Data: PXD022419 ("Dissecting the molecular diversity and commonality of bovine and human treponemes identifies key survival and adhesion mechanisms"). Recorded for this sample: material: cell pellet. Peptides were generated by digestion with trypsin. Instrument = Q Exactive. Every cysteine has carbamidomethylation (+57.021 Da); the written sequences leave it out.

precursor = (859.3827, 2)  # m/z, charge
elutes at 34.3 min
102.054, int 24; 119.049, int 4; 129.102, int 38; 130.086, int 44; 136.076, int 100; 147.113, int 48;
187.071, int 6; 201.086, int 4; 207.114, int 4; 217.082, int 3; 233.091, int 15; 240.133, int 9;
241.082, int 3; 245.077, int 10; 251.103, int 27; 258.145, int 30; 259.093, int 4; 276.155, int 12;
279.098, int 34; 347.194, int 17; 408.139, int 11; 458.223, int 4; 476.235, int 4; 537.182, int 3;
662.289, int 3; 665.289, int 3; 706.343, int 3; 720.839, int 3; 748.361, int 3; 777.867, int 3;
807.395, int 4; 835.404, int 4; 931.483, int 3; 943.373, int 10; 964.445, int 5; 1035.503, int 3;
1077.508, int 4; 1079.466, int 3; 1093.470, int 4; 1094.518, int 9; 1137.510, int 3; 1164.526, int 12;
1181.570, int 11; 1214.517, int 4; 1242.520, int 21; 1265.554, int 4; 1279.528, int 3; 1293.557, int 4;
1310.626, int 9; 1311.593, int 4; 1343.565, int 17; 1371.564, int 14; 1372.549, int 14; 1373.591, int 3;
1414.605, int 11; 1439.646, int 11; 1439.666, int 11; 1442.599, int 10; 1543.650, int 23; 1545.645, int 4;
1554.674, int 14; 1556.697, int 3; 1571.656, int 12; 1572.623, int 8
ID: YDEESYRLGEEAEK (99%)
Elemental formula: C73H108N18O30
Mass error: +1.7 ppm
Matched intensity: 79%
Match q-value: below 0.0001
Neutral mass: 1716.751 Da
Marked peaks:
102.054, int 24 imm E; 119.049, int 4 ?; 129.102, int 38 y1-H2O; 130.086, int 44 y1-NH3; 136.076, int 100 imm Y; 147.113, int 48 y1;
187.071, int 6 int GE; 201.086, int 4 int EA; 207.114, int 4 ?; 217.082, int 3 int ES; 233.091, int 15 ?; 240.133, int 9 ?;
241.082, int 3 int EE-H2O; 245.077, int 10 int DE; 251.103, int 27 a2; 258.145, int 30 y2-H2O; 259.093, int 4 int EE; 276.155, int 12 y2;
279.098, int 34 b2; 347.194, int 17 y3; 408.139, int 11 b3; 458.223, int 4 y4-H2O; 476.235, int 4 y4; 537.182, int 3 b4;
662.289, int 3 y6; 665.289, int 3 ?; 706.343, int 3 ?; 720.839, int 3 ?; 748.361, int 3 ?; 777.867, int 3 ?;
807.395, int 4 ?; 835.404, int 4 ?; 931.483, int 3 y8; 943.373, int 10 b7; 964.445, int 5 ?; 1035.503, int 3 ?;
1077.508, int 4 y9-NH3; 1079.466, int 3 ?; 1093.470, int 4 ?; 1094.518, int 9 ?; 1137.510, int 3 ?; 1164.526, int 12 ?;
1181.570, int 11 y10; 1214.517, int 4 ?; 1242.520, int 21 b10; 1265.554, int 4 ?; 1279.528, int 3 ?; 1293.557, int 4 ?;
1310.626, int 9 y11; 1311.593, int 4 ?; 1343.565, int 17 a11; 1371.564, int 14 b11; 1372.549, int 14 ?; 1373.591, int 3 ?;
1414.605, int 11 a12; 1439.646, int 11 ?; 1439.666, int 11 y12; 1442.599, int 10 b12; 1543.650, int 23 a13; 1545.645, int 4 ?;
1554.674, int 14 y13; 1556.697, int 3 ?; 1571.656, int 12 b13; 1572.623, int 8 ?